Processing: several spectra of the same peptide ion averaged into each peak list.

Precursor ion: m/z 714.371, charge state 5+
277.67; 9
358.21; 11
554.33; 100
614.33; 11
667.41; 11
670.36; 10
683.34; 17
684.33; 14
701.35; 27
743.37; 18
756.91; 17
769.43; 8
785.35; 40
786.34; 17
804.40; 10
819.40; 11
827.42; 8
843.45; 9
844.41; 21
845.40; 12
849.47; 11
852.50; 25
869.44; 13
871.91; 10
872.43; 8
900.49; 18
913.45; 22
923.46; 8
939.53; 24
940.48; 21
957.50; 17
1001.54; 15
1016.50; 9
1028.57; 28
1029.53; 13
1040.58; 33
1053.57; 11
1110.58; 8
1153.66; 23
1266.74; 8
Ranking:
  TIATENAPAAIGPYVQ[+0.9840]GVDLGN[+0.9840]M[+15.9949]IITSGQIPVNPK [very likely]
PTMs: deamidation on Q16, deamidation on N22 and oxidation on M23
Elemental formula: C157H255N39O53S
Calculated mass: 3566.8178 Da
Matched intensity: 51%
Protein: 2-iminobutanoate/2-iminopropanoate deaminase (ridA, P0AF93)
Position in protein: 4-38
Taxon: Escherichia coli
Peak assignments: [(554.33, "y5"), (1040.58, "y10"), (701.35, "b7"), (852.50, "y8"), (939.53, "y9"), (1153.66, "y11"), (940.48, "b10"), (683.34, "b7-H2O"), (684.33, "b7-NH3"), (869.44, "b9"), (1053.57, "b11"), (667.41, "y6"), (358.21, "y3"), (277.67, "y5^2"), (923.46, "b10-NH3"), (1266.74, "y12"), (1110.58, "b12")]

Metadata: This sample is of Escherichia coli origin. Fragmentation technique: HCD.